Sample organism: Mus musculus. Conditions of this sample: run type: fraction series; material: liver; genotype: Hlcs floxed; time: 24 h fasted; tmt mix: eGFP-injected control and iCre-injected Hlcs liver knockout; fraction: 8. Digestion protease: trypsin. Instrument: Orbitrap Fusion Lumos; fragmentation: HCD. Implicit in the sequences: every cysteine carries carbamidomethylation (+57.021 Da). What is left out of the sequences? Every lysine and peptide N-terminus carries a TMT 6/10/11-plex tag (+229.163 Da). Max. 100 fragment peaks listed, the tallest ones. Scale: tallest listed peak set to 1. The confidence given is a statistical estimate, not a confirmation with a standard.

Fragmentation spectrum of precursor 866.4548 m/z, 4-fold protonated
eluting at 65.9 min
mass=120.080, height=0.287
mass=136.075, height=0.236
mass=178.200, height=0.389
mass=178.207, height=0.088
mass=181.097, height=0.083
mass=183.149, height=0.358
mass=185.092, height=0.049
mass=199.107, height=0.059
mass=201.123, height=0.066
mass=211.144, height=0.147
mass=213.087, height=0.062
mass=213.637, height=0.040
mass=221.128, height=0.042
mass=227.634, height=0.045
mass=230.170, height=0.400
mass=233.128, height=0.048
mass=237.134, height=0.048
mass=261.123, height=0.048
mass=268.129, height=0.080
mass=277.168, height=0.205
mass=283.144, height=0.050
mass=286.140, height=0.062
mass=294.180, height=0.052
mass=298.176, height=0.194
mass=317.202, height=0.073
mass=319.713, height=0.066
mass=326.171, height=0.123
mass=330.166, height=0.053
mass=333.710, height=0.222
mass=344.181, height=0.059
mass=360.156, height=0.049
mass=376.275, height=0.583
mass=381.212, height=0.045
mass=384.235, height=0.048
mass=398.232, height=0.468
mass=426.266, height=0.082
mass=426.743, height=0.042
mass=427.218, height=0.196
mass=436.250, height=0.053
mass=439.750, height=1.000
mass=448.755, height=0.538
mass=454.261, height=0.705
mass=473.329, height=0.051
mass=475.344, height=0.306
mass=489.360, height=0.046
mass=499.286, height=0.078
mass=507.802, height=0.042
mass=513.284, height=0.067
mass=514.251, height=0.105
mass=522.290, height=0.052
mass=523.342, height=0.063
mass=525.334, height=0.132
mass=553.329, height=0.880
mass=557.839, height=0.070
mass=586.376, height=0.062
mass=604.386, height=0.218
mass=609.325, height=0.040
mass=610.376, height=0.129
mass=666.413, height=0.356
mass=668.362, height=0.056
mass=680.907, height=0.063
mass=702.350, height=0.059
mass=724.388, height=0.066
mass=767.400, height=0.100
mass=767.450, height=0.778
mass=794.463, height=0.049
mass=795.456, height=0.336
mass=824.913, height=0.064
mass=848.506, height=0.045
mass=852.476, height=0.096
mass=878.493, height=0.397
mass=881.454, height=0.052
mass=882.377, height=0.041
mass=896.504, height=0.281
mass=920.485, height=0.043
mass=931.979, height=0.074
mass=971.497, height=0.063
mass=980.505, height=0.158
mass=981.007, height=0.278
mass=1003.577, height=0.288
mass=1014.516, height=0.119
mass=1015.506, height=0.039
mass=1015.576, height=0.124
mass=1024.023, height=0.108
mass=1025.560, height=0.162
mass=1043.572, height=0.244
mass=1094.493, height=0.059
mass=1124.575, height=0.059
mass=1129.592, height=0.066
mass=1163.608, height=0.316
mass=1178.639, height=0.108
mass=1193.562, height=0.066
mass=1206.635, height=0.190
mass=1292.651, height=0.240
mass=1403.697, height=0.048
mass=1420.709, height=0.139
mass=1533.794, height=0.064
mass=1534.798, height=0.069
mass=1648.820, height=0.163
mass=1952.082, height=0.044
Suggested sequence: SHVLETFYPISPTIDLQECHVYEVK [0.99]
Modifications: only the fixed ones | Monoisotopic mass: 3461.7947 Da | Mass error: -1.3 ppm | Matched intensity: 85% | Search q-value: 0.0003 | Source protein: Large ribosomal subunit protein mL37 (Mrpl37, Q921S7) | Protein positions: 250-274 | Order not fixed by the main ion series: P9-I10, H20-V21
Fragment matches:
* 120.08 = imm F
* 136.08 = imm Y
* 181.10 = int(PT-H2O)
* 183.15 = int(PI-CO)
* 185.09 = int(SP)
* 199.11 = int(PT)
* 201.12 = int(IS)
* 211.14 = int(PI)
* 227.63 = b(2)^2
* 230.17 = cleaved tag
* 233.13 = int(YP-CO)
* 237.13 = int(HV)
* 261.12 = int(YP)
* 268.13 = int(SPT-H2O)
* 277.17 = b(3)^2
* 286.14 = int(SPT)
* 294.18 = y(3)-NH3^2
* 298.18 = int(PIS)
* 317.20 = b(1)
* 326.17 = int(LET-H2O)
* 330.17 = int(TID)
* 333.71 = b(4)^2
* 344.18 = int(LET)
* 376.28 = y(1)
* 398.23 = b(5)^2
* 426.27 = a(2)
* 427.22 = int(PTID)
* 436.25 = b(2)-H2O
* 439.75 = b(6)-H2O^2
* 448.76 = b(6)^2
* 454.26 = b(2)
* 475.34 = y(2)
* 513.28 = b(7)-H2O^2
* 522.29 = b(7)^2
* 525.33 = a(3)
* 553.33 = b(3)
* 586.38 = y(3)-H2O
* 604.39 = y(3)
* 666.41 = b(4)
* 668.36 = int(PTIDLQ)
* 702.35 = y(9)-NH3^2
* 767.40 = y(10)^2
* 767.45 = y(4)
* 795.46 = b(5)
* 824.91 = y(11)^2
* 848.51 = y(5)-H2O
* 878.49 = b(6)-H2O
* 881.45 = y(12)^2
* 896.50 = b(6)
* 931.98 = y(13)^2
* 971.50 = y(14)-H2O^2
* 980.51 = y(14)^2
* 981.01 = y(14)^2 13C
* 1003.58 = y(6)
* 1015.51 = y(15)-NH3^2
* 1015.58 = a(7)
* 1024.02 = y(15)^2
* 1025.56 = b(7)-H2O
* 1043.57 = b(7)
* 1163.61 = y(7)
* 1178.64 = a(8)
* 1206.64 = b(8)
* 1292.65 = y(8)
* 1420.71 = y(9)
* 1533.79 = y(10)
* 1534.80 = y(10) 13C
* 1648.82 = y(11)